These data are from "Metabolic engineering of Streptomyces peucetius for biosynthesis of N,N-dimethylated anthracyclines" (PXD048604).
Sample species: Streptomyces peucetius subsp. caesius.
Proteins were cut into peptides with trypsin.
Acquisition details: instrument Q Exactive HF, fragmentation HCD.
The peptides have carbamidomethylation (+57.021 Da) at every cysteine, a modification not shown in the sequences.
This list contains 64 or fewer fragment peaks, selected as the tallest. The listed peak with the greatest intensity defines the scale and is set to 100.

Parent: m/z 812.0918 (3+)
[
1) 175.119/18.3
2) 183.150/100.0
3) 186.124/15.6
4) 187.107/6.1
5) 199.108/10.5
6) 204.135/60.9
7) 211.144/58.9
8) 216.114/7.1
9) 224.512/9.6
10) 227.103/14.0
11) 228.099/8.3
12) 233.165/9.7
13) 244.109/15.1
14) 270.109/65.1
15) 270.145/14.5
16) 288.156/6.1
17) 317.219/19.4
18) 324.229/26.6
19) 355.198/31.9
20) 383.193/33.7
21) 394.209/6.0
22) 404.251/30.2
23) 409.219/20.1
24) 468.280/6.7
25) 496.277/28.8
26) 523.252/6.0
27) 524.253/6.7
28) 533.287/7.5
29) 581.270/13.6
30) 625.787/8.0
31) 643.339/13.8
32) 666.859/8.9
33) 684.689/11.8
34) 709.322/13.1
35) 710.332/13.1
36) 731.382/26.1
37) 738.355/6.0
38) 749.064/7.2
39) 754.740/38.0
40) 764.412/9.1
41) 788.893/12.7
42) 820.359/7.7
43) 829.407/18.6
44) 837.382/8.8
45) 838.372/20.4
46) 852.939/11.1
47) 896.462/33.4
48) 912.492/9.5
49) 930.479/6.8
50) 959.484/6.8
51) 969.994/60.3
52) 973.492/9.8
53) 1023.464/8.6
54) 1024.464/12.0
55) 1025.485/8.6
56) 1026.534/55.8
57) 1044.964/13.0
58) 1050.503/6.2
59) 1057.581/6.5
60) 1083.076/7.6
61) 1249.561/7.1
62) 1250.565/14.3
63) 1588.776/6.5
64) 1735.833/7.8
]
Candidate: GDPILFSKDEGIRAETTAESLGK
How sure: 99%
PTMs: none; Molecular formula: C105H172N28O38; Matched intensity: 66%; Bond coverage: 13 of 22; Precursor neutral mass: 2433.254 Da
Annotation:
204.135	y2
317.219	y3
404.251	y4
533.287	y5
666.859	y13^2
731.382	y14^2
788.893	y15^2
852.939	y16^2
896.462	y17^2
969.994	y18^2
1026.534	y19^2
1083.076	y20^2
754.740	y21^3
270.109	b3
383.193	b4
496.277	b5
643.339	b6
973.492	b9
186.124	y2-H2O
187.107	y2-NH3
355.198	a4
468.280	a5
183.150	internal-PI-CO
211.144	internal-PI
324.229	internal-PIL